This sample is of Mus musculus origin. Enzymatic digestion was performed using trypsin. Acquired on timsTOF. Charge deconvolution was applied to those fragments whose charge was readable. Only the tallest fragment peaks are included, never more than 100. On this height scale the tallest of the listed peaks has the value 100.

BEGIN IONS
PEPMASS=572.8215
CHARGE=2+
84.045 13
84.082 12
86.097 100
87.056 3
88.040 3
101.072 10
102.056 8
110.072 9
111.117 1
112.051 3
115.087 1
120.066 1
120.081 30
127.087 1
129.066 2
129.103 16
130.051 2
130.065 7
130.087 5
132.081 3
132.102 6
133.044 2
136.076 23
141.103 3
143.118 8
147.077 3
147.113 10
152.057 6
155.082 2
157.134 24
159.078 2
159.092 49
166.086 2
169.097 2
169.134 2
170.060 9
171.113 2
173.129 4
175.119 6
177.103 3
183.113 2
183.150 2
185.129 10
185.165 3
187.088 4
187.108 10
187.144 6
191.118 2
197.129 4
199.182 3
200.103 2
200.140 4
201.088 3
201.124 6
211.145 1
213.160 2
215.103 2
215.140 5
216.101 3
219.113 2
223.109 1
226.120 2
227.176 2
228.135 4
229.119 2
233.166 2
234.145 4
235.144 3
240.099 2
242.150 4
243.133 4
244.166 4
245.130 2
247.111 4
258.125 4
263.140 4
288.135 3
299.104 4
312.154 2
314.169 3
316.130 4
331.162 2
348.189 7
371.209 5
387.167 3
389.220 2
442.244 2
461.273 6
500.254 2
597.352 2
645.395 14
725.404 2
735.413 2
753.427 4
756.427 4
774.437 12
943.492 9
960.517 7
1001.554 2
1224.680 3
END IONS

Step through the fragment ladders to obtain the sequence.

The 2+ precursor at m/z 572.8215 corresponds to a neutral mass of 1143.628 Da.

The y-ion series, read from the C-terminus, with a start of 19.018 (water plus a proton):
y1 147.113: +128.095 = K
y2 234.145: +87.032 = S
y3 348.189: +114.044 = N
y4 461.273: +113.084 = L/I
y6 645.395: +184.122 = possibly A + L/I (order not shown)
y7 774.437: +129.042 = E
y8 960.517: +186.080 = W
How far from the last y ion to MH+? 184.12 = possibly A + L/I (order not shown)

b series read N-terminus first; origin at a proton (1.007):
b2 185.129: +184.122 = possibly A + L/I (order not shown)
b3 371.209: +186.080 = W
b4 500.254: +129.045 = E

From these steps alone: [184.122]WE[184.122]LNSK. I and L are not distinguished.

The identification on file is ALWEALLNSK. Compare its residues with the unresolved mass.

AL accounts for the 184.122 gap (calc. 184.121).
AL accounts for the 184.122 gap (calc. 184.121).
Total: 1143.629 Da calculated, 1143.628 Da from the precursor.

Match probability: 0.99
Annotated peaks: y1 +K 147.11, y2 +S 234.15, y3 +N 348.19, y4 +L 461.27, y6 +AL 645.40, y7 +E 774.44, y8 +W 960.52, b2 +AL 185.13, b3 +W 371.21, b4 +E 500.25, y1-18 129.10, y1-17 130.09, y3-17 331.16, y7-18 756.43, y8-17 943.49, a2 157.13, internal-LL-28 199.18, internal-LN-28 200.14, internal-EA 201.09, internal-LL 227.18, internal-LN 228.14, internal-WE-28 288.14, internal-WE 316.13, internal-WEA 387.17, E-18 immonium 84.05, K-17 immonium 84.08, L/I immonium 86.10, N immonium 87.06, E immonium 102.06, W immonium 159.09